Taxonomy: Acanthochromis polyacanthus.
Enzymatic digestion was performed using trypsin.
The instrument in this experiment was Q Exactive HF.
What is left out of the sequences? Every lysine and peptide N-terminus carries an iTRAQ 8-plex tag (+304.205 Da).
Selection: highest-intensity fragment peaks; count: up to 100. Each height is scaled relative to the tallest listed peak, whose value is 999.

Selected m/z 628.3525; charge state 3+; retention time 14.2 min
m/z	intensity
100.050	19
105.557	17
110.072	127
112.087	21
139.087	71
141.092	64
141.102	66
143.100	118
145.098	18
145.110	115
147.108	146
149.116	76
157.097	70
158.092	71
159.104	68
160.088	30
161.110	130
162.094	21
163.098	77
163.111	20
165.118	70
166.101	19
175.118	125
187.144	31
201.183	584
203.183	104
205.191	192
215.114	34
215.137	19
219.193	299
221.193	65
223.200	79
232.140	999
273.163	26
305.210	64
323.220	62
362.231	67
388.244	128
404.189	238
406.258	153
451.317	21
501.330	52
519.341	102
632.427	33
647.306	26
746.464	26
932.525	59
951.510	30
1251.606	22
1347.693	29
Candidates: {"TIINADKDGDGR": 0.99}
Error: -0.7 ppm
Explained intensity: 40%
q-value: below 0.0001
Species: Acanthochromis polyacanthus
Stretches of unproven order: A5-D6, K7-D8, G9-D10
Ion assignments: Imm-R-NH3 (112.087) | y1-NH3+ (158.092) | y1+ (175.118) | y2-NH3+ (215.114) | y2+ (232.140) | intact tag (305.210) | y4+ (404.189) | b1+ (406.258) | b2-H2O+ (501.330) | b2+ (519.341) | b3+ (632.427) | b4+ (746.464) | b6+ (932.525) | y6+ (951.510) | y9+ (1251.606) | y10-NH3+ (1347.693)